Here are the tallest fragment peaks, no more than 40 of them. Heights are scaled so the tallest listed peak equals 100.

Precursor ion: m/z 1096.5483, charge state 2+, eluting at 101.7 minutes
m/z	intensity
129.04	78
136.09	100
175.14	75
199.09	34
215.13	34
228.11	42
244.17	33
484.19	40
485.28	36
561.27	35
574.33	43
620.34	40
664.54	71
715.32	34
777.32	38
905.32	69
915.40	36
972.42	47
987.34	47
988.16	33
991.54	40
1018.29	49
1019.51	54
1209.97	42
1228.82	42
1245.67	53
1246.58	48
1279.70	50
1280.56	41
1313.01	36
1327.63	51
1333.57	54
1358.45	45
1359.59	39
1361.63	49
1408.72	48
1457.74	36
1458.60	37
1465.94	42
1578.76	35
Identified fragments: 175.14 (y1), 561.27 (y5), 777.32 (y7), 905.32 (y8), 1279.70 (y11), 1408.72 (y12), 1578.76 (y14), 1280.56 (y11 iso1)
Proposed peptide: SGLNLEGLENFIQTDASIN(deam)R [high]
Chemical formula: C93H150N26O35
Error: +2.9 ppm
Intensity explained: 21%
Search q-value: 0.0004
Residues whose order the peaks leave open: S1-E6, G7-L8, N10-I12, T14-D15, A16-N19

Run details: The proteins had been digested by trypsin. The instrument was Orbitrap Fusion, and the fragmentation method was HCD. Fragment masses are of low resolution, good to about 0.5 m/z.